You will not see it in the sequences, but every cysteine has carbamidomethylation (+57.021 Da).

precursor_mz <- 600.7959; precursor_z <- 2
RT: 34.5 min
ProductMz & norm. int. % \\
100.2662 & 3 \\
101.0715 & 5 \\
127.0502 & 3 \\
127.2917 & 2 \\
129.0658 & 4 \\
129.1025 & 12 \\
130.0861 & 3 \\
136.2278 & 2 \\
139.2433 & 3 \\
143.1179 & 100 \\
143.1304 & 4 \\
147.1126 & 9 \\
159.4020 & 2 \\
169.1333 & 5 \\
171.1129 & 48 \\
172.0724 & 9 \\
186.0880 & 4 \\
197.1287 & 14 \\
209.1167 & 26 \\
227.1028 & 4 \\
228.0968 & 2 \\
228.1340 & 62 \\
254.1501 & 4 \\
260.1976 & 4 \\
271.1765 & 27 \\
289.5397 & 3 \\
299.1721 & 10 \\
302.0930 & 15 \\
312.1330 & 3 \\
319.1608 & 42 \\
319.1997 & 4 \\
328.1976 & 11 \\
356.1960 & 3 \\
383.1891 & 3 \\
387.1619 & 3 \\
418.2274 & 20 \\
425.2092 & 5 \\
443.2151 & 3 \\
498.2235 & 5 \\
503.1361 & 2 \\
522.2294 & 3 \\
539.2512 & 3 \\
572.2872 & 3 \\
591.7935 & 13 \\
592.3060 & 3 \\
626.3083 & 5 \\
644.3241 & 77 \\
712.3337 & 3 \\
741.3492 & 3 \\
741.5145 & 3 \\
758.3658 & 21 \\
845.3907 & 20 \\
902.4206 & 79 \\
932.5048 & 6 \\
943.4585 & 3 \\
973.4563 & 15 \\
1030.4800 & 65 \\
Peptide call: GLGAGSNPEVGDK
Confidence: 0.99
Modifications: none
Elemental formula: C49H81N15O20
Precursor error: -0.8 ppm
Intensity explained: 82%
Cleavages seen: 10 of 12
From protein: Cell division protein FtsZ (ftsZ, A0A3Q8C9U5)
Species: Liquorilactobacillus hordei
Stretches of unproven order: P8-E9, G11-D12
Labelled peaks:
- 143.12: a2
- 902.42: y9
- 644.32: y6
- 1030.48: y11
- 228.13: b3
- 171.11: b2
- 319.16: y3
- 271.18: a4
- 758.37: y7
- 418.23: y4
- 845.39: y8
- 973.46: y10
- 591.79: parent-H2O²⁺
- 129.10: y1-H2O
- 328.20: a5
- 299.17: b4
- 147.11: y1
- 425.21: b6-H2O
- 101.07: internal-GA-CO
- 626.31: y6-H2O
- 227.10: internal-PE
- 186.09: internal-GAG
- 129.07: internal-GA
- 356.20: b5
- 572.29: y12²⁺
- 130.09: y1-NH3
- 539.25: b7-H2O
- 383.19: internal-PEVG

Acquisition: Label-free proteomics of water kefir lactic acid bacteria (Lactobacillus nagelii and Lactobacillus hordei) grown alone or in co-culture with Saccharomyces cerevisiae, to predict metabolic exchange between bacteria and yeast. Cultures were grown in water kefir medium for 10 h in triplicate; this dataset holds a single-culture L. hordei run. Experimental condition: organism: Liquorilactobacillus hordei; strain: TMW 1.1822; material: whole culture cells; treatment: none (single culture); time: 10 hour; medium: water kefir medium. Digestion enzyme: trypsin. Mass spectrometer: Q Exactive HF. Fragmentation method: HCD.